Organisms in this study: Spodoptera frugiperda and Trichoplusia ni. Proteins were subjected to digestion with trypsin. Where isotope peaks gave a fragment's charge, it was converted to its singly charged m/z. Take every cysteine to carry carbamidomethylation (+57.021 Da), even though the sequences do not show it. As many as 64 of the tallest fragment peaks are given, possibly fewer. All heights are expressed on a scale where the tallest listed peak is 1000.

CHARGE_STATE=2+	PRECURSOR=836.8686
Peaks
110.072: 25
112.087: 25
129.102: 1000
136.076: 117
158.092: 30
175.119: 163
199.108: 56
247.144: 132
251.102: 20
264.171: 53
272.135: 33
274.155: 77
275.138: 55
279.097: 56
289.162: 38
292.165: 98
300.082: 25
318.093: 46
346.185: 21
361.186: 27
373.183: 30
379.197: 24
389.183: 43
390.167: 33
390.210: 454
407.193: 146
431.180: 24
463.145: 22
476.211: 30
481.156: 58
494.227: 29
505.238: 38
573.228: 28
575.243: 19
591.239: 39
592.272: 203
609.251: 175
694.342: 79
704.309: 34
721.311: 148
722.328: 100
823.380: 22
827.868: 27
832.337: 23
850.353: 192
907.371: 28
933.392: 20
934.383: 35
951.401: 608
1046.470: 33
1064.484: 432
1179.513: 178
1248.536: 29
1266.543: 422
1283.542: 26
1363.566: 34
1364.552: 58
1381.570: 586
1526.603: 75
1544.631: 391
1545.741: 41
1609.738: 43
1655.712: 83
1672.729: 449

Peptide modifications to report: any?
None to report.

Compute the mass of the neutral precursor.
Mass (neutral) 1671.723 Da, computed as (m/z − 1.00728) × 2.

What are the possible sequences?
KYDSDITEESDTNR (prob. 0.99)

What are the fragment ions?
175.119 = y1, 289.162 = y2, 390.210 = y3, 505.238 = y4, 592.272 = y5, 721.311 = y6, 850.353 = y7, 951.401 = y8, 1064.484 = y9, 1179.513 = y10, 1266.543 = y11, 1381.570 = y12, 1544.631 = y13, 292.165 = b2, 407.193 = b3, 494.227 = b4, 609.251 = b5, 823.380 = b7, 158.092 = y1-NH3, 272.135 = y2-NH3, 373.183 = y3-NH3, 575.243 = y5-NH3, 832.337 = y7-H2O, 933.392 = y8-H2O, 934.383 = y8-NH3, 1046.470 = y9-H2O, 1248.536 = y11-H2O, 1363.566 = y12-H2O, 1364.552 = y12-NH3, 274.155 = b2-H2O, 275.138 = b2-NH3, 389.183 = b3-H2O, 390.167 = b3-NH3, 591.239 = b5-H2O, 264.171 = a2, 379.197 = a3, 827.868 = p-H2O(2+), 1672.729 = p, 251.102 = internal-YD-CO, 279.097 = internal-YD, 300.082 = internal-DSD-H2O, 318.093 = internal-DSD, 431.180 = internal-DSDI, 481.156 = internal-YDSD, 112.087 = imm. R-NH3, 136.076 = imm. Y

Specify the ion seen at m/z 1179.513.
Peak m/z 1179.513 -> y10: the last 10 residues (DITEESDTNR), charge 1+.

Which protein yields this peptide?
Kinesin light chain (LOC118267466, A0A9R0DNA2, Spodoptera frugiperda), residues 150 to 163; the same sequence is also encoded elsewhere (other genes: 2).

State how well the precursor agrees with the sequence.
Error in ppm: +0.2 (calculated m/z 836.8685).